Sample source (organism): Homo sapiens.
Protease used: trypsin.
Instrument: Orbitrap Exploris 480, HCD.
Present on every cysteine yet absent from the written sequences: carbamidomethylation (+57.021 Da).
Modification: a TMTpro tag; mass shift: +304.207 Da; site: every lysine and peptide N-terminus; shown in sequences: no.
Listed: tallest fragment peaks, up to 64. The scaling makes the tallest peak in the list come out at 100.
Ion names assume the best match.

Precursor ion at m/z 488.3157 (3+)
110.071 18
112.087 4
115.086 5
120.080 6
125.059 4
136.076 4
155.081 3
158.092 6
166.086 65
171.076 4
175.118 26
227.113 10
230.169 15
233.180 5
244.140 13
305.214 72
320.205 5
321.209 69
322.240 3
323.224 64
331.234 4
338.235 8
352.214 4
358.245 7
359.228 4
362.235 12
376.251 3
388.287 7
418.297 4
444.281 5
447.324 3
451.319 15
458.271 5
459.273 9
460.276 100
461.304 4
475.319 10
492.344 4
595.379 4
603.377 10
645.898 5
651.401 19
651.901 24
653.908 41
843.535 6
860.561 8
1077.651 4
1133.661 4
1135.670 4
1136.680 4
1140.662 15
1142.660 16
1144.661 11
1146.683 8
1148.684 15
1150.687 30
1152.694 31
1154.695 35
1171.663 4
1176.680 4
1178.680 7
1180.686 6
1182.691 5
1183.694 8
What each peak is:
305.214	whole tag
175.118	y1
362.235	b1
603.377	b3
475.319	b2
860.561	y5
158.092	y1-17
843.535	y5-17
112.087	immonium R-17
595.379	b6^2
447.324	a2
Match: GLQPKGVR
Estimated probability: 0.90
Modified residues: only the fixed ones
Mass error: -1.6 ppm
Bonds covered: 5 of 7
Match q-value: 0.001
Observed mass: 1461.925 Da
Residues whose order the peaks leave open: P4-G6